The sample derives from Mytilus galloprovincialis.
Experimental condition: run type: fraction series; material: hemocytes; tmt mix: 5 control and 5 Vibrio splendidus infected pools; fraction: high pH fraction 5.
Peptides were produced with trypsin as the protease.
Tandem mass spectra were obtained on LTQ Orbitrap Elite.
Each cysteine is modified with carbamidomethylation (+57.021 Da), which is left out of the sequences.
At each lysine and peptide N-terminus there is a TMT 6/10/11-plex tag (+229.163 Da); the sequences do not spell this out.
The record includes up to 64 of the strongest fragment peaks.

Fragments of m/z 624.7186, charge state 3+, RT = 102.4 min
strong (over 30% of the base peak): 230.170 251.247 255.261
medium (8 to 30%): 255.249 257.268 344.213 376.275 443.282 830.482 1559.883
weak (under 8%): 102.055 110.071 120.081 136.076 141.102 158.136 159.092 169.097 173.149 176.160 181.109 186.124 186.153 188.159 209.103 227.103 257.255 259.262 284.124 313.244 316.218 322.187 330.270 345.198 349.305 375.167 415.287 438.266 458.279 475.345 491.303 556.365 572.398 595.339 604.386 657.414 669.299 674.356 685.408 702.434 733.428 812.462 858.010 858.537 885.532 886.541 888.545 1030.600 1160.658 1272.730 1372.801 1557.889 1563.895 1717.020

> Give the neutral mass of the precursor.
Multiplying (m/z − 1.00728) by 3 gives a neutral mass of 1871.134 Da.

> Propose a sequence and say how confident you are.
  NVLEKPELDK, 99%

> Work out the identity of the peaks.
{"immonium E": 102.06, "tag ion": 230.17, "a1": 316.22, "b1": 344.21, "y1": 376.28, "a2": 415.29, "b2": 443.28, "y2": 491.30, "b3": 556.37, "y3": 604.39, "a4": 657.41, "b4": 685.41, "y4": 733.43, "y5": 830.48}

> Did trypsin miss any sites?
The peptide contains none.

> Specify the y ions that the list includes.
y1, y2, y3, y4 and y5.

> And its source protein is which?
SH3 domain-containing protein (MGAL_10B074270, A0A8B6F175), residues 219 to 228.

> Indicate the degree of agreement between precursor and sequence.
m/z (calc) = 624.7185; error = +0.2 ppm.